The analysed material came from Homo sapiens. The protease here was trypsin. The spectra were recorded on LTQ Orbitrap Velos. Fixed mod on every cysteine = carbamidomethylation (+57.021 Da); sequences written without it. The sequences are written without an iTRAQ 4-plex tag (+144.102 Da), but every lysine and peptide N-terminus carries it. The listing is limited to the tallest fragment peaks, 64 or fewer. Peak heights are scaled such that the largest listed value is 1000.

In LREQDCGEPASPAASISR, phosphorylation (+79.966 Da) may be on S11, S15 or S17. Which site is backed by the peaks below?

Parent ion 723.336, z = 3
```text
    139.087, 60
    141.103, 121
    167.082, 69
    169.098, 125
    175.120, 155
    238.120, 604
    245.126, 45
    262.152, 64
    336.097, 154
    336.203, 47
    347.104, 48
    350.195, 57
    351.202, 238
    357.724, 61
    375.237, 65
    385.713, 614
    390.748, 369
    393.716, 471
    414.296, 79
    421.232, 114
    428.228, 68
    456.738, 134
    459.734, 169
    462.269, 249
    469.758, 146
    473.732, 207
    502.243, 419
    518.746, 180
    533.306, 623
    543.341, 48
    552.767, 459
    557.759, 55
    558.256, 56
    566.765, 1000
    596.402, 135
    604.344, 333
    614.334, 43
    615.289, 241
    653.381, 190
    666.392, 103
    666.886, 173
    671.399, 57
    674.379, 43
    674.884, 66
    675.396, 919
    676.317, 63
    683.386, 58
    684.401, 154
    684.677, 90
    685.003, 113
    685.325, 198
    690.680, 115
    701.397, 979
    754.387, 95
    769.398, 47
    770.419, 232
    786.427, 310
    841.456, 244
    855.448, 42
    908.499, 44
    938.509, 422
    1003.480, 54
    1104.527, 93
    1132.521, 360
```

S11 accounts for y5 at 533.306, y6 at 604.344 and y7 at 701.397, which S15 cannot do. A fit to y5 at 533.306, y6 at 604.344 and y7 at 701.397 is obtained with S11 and not with S17. The peptide is LREQDCGEPAS(ph)PAASISR; the site is S11.

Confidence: 99%
Fragment matches: 175.120 y1 | 262.152 y2 | 375.237 y3 | 462.269 y4 | 533.306 y5 | 604.344 y6 | 701.397 y7 | 351.202 y7^2 | 518.746 y10^2 | 414.296 b2 | 543.341 b3 | 671.399 b4 | 336.203 b4^2 | 786.427 b5 | 393.716 b5^2 | 473.732 b6^2 | 1003.480 b7 | 502.243 b7^2 | 1132.521 b8 | 566.765 b8^2 | 615.289 b9^2 | 245.126 y2-NH3 | 683.386 y7-H2O | 770.419 y8-H3PO4 | 385.713 y8-H3PO4^2 | 841.456 y9-H3PO4 | 421.232 y9-H3PO4^2 | 938.509 y10-H3PO4 | 469.758 y10-H3PO4^2 | 653.381 b4-H2O | 769.398 b5-NH3 | 557.759 b8-H2O^2 | 558.256 b8-NH3^2 | 685.325 b11-H3PO4^2 | 1104.527 a8 | 690.680 parent-H3PO4^3 | 141.103 internal PA-CO | 169.098 internal PA | 336.097 internal PAS(ph) | 347.104 internal CGE